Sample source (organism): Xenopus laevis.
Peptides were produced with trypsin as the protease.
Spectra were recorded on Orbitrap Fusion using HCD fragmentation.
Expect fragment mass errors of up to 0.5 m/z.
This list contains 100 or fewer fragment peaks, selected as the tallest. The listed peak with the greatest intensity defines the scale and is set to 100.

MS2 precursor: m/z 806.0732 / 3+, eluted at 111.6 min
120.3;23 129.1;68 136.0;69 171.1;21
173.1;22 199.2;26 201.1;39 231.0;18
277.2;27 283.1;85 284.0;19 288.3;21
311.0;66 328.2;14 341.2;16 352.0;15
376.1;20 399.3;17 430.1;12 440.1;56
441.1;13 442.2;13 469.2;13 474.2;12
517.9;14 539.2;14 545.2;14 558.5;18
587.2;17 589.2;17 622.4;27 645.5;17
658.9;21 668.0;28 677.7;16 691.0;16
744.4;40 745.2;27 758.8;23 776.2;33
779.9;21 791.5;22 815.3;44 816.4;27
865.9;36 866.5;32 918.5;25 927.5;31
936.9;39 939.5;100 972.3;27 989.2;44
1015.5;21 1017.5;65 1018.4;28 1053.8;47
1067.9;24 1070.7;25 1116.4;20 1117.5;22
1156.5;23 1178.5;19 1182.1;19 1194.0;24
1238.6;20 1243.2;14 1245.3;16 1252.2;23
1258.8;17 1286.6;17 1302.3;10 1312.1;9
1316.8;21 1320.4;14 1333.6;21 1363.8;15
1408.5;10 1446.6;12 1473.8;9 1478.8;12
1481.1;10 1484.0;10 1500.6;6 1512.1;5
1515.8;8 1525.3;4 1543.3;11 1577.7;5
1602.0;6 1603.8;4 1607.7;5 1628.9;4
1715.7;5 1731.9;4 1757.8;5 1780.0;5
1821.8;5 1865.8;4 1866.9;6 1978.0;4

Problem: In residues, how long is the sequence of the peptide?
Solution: 21 residues long.

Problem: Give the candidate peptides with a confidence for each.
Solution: YFEVFGDIEEAVVITDRQTGK
Reliability: very strong

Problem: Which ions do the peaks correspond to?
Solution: 939.5 y17++; 283.1 a2; 136.0 imm Y; 129.1 y1-H2O; 311.0 b2; 1017.5 y9; 440.1 b3; 1053.8 y19++; 989.2 y18++; 865.9 y16++; 1018.4 y9 M+1; 918.5 y8; 120.3 imm F; 779.9 y14++; 1316.8 y12; 658.9 y12++; 1116.4 y10; 589.2 y5; 539.2 b4; 441.1 b3 M+1